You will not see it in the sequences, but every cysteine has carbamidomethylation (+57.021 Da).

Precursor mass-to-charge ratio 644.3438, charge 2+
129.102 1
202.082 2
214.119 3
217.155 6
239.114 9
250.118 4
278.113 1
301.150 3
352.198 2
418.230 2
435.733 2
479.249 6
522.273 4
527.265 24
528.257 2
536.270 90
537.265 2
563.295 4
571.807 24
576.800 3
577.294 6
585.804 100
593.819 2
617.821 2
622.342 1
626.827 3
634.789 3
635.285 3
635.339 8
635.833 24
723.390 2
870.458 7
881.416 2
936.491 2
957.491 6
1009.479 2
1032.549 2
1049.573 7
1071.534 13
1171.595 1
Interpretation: THLRNTFSNVV, probability 99%
Chemical formula: C56H90N18O17; Mass error: -0.1 ppm; Intensity explained: 85%; Backbone bonds with an ion: 9 of 10; Residues the ladder does not order: R4-N5
Assignments:
| m/z | ion |
|---|---|
| 217.155 | y2+ |
| 418.230 | y4+ |
| 936.491 | y8+ |
| 1049.573 | y9+ |
| 593.819 | y10++ |
| 239.114 | b2+ |
| 352.198 | b3+ |
| 622.342 | b5+ |
| 723.390 | b6+ |
| 870.458 | b7+ |
| 435.733 | b7++ |
| 957.491 | b8+ |
| 479.249 | b8++ |
| 1071.534 | b9+ |
| 536.270 | b9++ |
| 585.804 | b10++ |
| 1032.549 | y9-NH3+ |
| 527.265 | b9-H2O++ |
| 576.800 | b10-H2O++ |
| 577.294 | b10-NH3++ |
| 635.339 | precursor-H2O++ |
| 635.833 | precursor-NH3++ |
| 202.082 | int(SN) |
| 214.119 | int(NV) |
| 301.150 | int(SNV) |

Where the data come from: Sample details: run type: standard. These are HCD spectra. Sample: chemically synthesised peptides.